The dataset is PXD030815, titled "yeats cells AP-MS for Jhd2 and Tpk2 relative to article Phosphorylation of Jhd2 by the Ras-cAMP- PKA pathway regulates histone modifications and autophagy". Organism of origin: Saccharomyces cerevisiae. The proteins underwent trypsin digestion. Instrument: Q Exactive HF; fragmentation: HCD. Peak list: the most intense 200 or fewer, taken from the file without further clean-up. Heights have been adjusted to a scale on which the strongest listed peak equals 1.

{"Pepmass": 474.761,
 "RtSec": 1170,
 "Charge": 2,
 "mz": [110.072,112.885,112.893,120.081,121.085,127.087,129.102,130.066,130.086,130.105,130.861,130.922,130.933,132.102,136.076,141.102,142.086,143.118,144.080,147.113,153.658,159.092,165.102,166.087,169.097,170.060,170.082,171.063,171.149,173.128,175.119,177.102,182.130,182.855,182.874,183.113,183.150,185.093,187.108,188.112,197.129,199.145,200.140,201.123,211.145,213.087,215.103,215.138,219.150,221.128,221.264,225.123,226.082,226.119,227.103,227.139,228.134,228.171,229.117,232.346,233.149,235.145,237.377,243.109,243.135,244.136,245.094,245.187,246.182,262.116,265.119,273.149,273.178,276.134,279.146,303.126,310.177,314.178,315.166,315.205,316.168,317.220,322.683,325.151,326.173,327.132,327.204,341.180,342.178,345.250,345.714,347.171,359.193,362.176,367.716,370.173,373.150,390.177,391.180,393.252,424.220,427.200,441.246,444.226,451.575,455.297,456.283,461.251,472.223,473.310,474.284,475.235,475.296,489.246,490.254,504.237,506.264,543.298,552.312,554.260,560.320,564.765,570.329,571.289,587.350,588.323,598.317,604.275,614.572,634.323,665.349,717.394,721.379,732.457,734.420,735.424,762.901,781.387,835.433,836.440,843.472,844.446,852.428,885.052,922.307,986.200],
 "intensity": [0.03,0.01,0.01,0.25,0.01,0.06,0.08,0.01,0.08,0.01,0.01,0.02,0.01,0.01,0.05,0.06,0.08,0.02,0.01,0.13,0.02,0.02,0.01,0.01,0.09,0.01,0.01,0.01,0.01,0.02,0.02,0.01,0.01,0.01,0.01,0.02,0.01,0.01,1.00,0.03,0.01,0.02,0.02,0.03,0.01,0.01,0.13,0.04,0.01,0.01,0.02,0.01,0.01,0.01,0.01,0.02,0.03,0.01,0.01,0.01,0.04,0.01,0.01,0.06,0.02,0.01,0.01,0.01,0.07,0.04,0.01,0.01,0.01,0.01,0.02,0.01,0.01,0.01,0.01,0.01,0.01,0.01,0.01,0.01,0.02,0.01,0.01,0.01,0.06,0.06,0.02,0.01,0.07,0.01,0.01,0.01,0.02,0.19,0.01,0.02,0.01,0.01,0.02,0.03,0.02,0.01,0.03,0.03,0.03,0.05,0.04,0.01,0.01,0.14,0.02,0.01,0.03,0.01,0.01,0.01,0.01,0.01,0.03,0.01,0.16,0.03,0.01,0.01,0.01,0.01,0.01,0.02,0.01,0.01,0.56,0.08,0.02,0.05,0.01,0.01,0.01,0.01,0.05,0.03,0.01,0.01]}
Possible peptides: {"DVFNQVVK": 0.98}
Molecular formula: C43H69N11O13
Matched intensity: 63%
Backbone bonds with an ion: 5 of 7
Peptide ends: one end was not made by the enzyme
Peak annotations: 120.081 Imm-F, 121.085 Imm-F M+1, 129.102 y(1)-H2O, 130.086 y(1)-NH3, 130.105 y(1)-H2O M+1, 147.113 y(1), 171.149 int VV-CO, 187.108 a(2), 188.112 a(2) M+1, 199.145 int VV, 200.140 int QV-CO, 215.103 b(2), 228.134 int QV, 228.171 y(2)-H2O, 243.109 int NQ, 246.182 y(2), 327.204 int QVV, 342.178 int NQV, 345.250 y(3), 367.716 y(6)^2+, 390.177 int FNQ, 391.180 int FNQ M+1, 441.246 int NQVV, 455.297 y(4)-H2O, 456.283 y(4)-NH3, 489.246 int VFNQ, 490.254 int VFNQ M+1, 570.329 y(5)-NH3, 587.350 y(5), 604.275 b(5), 717.394 y(6)-NH3, 734.420 y(6), 735.424 y(6) M+1